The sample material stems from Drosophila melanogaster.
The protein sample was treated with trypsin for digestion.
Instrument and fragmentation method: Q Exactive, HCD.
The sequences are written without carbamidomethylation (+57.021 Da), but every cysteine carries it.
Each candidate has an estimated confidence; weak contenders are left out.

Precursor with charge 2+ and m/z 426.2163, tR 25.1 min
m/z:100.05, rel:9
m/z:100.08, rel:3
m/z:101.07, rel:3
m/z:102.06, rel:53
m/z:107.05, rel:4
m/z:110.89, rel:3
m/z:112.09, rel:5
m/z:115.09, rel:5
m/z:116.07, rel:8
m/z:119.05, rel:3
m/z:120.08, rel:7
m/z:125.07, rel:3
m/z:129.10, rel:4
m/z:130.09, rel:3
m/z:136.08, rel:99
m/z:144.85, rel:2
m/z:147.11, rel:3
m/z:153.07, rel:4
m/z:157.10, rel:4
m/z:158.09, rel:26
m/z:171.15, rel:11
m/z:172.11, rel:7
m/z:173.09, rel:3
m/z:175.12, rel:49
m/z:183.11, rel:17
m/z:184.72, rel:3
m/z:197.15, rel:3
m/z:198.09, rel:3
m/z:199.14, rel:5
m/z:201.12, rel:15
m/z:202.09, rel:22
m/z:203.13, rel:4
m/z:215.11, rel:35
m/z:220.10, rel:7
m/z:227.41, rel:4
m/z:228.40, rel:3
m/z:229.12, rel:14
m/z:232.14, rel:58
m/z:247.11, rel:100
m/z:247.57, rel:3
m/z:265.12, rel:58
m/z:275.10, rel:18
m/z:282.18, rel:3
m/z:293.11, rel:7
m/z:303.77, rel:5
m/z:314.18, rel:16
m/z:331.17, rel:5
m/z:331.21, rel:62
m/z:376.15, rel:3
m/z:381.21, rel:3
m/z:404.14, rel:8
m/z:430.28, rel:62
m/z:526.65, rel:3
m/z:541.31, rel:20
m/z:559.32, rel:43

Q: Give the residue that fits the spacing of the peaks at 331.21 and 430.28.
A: Subtraction gives 99.07, which matches the residue mass of valine (V) (99.07).

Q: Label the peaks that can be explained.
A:
175.12 y1+
232.14 y2+
331.21 y3+
430.28 y4+
559.32 y5+
293.11 b2+
158.09 y1-NH3+
215.11 y2-NH3+
314.18 y3-NH3+
541.31 y5-H2O+
275.10 b2-H2O+
404.14 b3-H2O+
102.06 a1+
265.12 a2+
129.10 int. VG-CO
157.10 int. VG
171.15 int. VV-CO
199.14 int. VV
201.12 int. EV-CO
229.12 int. EV
112.09 imm R-NH3
136.08 imm Y

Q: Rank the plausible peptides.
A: EYEVVGR [near certain, 99%]

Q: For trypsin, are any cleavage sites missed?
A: Count: 0.

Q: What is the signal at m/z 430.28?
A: m/z 430.28 is identified as y4+, representing the last 4 residues (VVGR), charge 1+.